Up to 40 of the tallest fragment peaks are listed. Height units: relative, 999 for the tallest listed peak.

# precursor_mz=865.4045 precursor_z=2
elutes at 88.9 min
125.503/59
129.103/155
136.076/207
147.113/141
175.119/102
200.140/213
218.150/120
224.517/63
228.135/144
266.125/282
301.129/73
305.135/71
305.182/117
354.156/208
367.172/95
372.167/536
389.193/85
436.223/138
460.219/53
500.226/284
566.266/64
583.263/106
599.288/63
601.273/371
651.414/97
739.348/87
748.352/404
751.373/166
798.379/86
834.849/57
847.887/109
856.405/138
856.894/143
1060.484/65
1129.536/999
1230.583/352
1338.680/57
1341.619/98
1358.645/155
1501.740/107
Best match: AYHQTPAYQAYMSAK
Certainty: secure, 99%
Other contenders: none close
Modifications: none; Elemental formula: C78H112N20O23S; Monoisotopic mass: 1728.7930 Da; Mass error: +0.8 ppm; Explained intensity: 84%; Backbone bonds with an ion: 11 of 14; Organism: Drosophila melanogaster; Precursor neutral mass: 1728.794 Da; Order not shown by the fragments: A1-Y2, P6-Y8
What each peak is:
m/z 129.103: y1-H2O
m/z 136.076: imm. Y
m/z 147.113: y1
m/z 200.140: y2-H2O
m/z 218.150: y2
m/z 266.125: internal HQ
m/z 301.129: internal YH
m/z 305.182: y3
m/z 354.156: b3-H2O
m/z 367.172: internal HQT
m/z 372.167: b3
m/z 436.223: y4
m/z 460.219: internal PAYQ
m/z 500.226: b4
m/z 566.266: b10(2+)
m/z 583.263: b5-H2O
m/z 599.288: y5
m/z 601.273: b5
m/z 739.348: y13-H2O(2+)
m/z 748.352: y13(2+)
m/z 798.379: y7
m/z 856.405: precursor-H2O(2+)
m/z 856.894: precursor-NH3(2+)
m/z 1060.484: b9
m/z 1129.536: y10
m/z 1230.583: y11
m/z 1341.619: y12-NH3
m/z 1358.645: y12

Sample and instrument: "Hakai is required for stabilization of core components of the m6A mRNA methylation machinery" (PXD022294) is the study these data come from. Source species: Drosophila melanogaster. Recorded for this sample: strain: S2R+; material: cells; genotype: control knockdown (lacZ dsRNA). Peptides were produced with trypsin as the protease. The peptide ions were fragmented by HCD; the mass spectrometer was Q Exactive Plus.